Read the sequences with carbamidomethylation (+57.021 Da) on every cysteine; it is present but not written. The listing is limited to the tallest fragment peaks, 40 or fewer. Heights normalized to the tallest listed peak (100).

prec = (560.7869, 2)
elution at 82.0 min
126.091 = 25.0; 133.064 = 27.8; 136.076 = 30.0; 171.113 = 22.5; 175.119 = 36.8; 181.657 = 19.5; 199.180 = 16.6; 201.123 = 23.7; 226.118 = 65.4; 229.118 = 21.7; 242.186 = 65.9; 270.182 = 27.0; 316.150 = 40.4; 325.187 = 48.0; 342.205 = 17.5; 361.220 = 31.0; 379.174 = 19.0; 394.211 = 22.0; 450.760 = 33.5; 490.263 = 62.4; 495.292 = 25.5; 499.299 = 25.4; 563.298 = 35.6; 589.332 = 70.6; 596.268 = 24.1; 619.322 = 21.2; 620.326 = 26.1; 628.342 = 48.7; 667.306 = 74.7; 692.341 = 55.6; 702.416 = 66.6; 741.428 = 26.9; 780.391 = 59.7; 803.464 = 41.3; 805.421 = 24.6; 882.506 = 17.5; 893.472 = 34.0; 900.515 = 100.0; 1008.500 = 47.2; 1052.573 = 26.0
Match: SDLLEAIGM[Oxidation]R
Confidence in the match: 99%
Also possible: none in contention
Modified residues: oxidation on M9; Elemental formula: C46H81N13O17S; Calculated mass: 1119.5594 Da; Matched intensity: 22%; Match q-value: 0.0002; Source protein: Probable transcriptional regulatory protein (Probably AsnC-family) (Rv3050c, I6XG13); Species: Mycobacterium tuberculosis; Measured neutral mass: 1119.559 Da; Order not shown by the fragments: S1-L3, A6-I7, G8-M9
Marked peaks:
126.091 = 25.0 ?; 133.064 = 27.8 ?; 136.076 = 30.0 ?; 171.113 = 22.5 ?; 175.119 = 36.8 y(1); 181.657 = 19.5 ?; 199.180 = 16.6 ?; 201.123 = 23.7 ?; 226.118 = 65.4 ?; 229.118 = 21.7 ?; 242.186 = 65.9 ?; 270.182 = 27.0 ?; 316.150 = 40.4 b(3); 325.187 = 48.0 ?; 342.205 = 17.5 ?; 361.220 = 31.0 ?; 379.174 = 19.0 y(3); 394.211 = 22.0 y(7)-H2O 2+; 450.760 = 33.5 ?; 490.263 = 62.4 ?; 495.292 = 25.5 ?; 499.299 = 25.4 y(5)-CH4SO; 563.298 = 35.6 y(5); 589.332 = 70.6 ?; 596.268 = 24.1 ?; 619.322 = 21.2 ?; 620.326 = 26.1 ?; 628.342 = 48.7 y(6)-CH4SO; 667.306 = 74.7 ?; 692.341 = 55.6 y(6); 702.416 = 66.6 ?; 741.428 = 26.9 y(7)-CH4SO; 780.391 = 59.7 ?; 803.464 = 41.3 ?; 805.421 = 24.6 y(7); 882.506 = 17.5 ?; 893.472 = 34.0 ?; 900.515 = 100.0 ?; 1008.500 = 47.2 ?; 1052.573 = 26.0 ?

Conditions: Sample: Mycobacterium tuberculosis H37Rv. The digestion used trypsin. MS/MS acquired on Orbitrap Eclipse.